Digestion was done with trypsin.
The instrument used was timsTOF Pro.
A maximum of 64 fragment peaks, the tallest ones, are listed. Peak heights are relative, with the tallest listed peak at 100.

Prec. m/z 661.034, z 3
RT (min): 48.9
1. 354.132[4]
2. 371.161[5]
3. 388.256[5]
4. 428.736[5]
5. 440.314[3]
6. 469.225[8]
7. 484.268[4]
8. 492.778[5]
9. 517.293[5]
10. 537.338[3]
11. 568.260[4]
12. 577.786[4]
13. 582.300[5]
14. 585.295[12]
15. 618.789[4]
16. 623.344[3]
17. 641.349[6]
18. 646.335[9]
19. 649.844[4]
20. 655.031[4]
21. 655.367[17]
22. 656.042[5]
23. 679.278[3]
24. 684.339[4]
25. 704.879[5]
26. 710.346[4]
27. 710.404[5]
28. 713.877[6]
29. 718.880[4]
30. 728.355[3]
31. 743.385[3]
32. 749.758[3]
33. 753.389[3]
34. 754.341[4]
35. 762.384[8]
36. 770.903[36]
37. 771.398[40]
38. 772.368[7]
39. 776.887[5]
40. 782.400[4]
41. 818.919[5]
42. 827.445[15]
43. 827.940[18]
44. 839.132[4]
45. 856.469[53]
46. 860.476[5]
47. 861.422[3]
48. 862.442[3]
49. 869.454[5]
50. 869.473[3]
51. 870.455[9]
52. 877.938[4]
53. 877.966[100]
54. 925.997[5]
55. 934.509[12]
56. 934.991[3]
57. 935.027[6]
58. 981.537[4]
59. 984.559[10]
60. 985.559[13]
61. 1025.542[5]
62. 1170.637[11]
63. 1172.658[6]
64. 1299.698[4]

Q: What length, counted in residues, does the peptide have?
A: Residue count: 16.

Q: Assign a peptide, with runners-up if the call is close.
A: LITINQQWKPIEELQK
Chance of being right: 0.99
Runners-up: none close

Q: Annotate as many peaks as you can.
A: int. NQQ at 371.161, y3 at 388.256, y7++ at 428.736, int. PIEE at 469.225, y8-NH3++ at 484.268, y4 at 517.293, b5-H2O at 537.338, y15+++ at 623.344, y5 at 646.335, p-H2O+++ at 655.031, p-NH3+++ at 655.367, y11-H2O++ at 704.879, y11++ at 713.877, y12-NH3++ at 762.384, y12++ at 770.903, y12++ M+1 at 771.398, y13++ at 827.445, y13++ M+1 at 827.940, y7 at 856.469, y14-NH3++ at 869.454, y14++ at 877.966, y15-NH3++ at 925.997, y15++ at 934.509, y8 at 984.559, y9 at 1170.637